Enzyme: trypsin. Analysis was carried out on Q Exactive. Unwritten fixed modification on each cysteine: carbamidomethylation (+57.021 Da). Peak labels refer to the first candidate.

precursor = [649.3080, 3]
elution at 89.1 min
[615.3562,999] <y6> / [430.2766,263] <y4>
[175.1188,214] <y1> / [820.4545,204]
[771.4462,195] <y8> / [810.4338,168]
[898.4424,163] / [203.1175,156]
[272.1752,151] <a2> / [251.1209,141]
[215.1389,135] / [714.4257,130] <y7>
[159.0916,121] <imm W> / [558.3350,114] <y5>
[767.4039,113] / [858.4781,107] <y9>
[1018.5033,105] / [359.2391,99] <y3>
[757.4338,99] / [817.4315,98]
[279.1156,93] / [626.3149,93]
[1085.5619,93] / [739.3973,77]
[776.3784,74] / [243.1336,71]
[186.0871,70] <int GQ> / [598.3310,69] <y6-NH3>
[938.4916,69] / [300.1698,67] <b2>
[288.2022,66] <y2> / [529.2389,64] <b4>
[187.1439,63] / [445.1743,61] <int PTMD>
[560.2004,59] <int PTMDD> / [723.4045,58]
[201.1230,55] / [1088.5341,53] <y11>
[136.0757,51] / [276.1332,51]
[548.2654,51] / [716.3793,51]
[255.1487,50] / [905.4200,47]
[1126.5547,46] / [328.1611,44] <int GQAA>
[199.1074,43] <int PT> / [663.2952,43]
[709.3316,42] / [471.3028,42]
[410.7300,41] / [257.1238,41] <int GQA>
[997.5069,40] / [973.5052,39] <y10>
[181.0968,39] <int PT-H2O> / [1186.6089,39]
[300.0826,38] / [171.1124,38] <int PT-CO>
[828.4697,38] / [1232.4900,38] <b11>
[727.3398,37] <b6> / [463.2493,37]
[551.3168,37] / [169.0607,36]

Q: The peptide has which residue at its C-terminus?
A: Arginine, symbol R.

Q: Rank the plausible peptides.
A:
* WIDNPTMDDSGVGQAAIR	0.99

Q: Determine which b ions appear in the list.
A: b2, b4, b6 and b11.

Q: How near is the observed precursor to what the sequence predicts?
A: The theoretical value, m/z 649.3073, yields a relative error of +1.1 ppm.

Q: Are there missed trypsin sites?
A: No.

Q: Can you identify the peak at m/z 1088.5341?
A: m/z 1088.5341 represents y11, namely the last 11 residues (DDSGVGQAAIR), charge 1+.